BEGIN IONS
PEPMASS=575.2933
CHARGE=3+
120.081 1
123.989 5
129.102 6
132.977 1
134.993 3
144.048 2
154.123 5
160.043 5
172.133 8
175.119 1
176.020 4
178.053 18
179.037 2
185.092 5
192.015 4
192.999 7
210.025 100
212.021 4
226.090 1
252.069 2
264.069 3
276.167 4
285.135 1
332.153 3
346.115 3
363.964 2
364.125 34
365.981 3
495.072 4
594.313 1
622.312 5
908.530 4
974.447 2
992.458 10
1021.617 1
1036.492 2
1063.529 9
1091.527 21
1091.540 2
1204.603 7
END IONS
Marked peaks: 120.081: immonium F; 285.135: b2; 594.313: a5; 622.312: b5; 974.447: b9-18; 992.458: b9; 1063.529: a10; 1091.527: b10; 1204.603: b11
Leading candidate: HFSIHPDTGVITTTTP
Estimated confidence: 80%
Also possible: none close

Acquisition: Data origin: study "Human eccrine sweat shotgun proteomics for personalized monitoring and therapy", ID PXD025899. Source organism: Homo sapiens. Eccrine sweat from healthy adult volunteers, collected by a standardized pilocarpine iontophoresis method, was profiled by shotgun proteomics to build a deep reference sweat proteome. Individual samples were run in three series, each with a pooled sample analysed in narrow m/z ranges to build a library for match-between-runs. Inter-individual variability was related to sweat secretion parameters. Enzymatic digestion was performed using trypsin. These spectra were measured on Q Exactive Plus. Where isotope peaks gave a fragment's charge, it was converted to its singly charged m/z.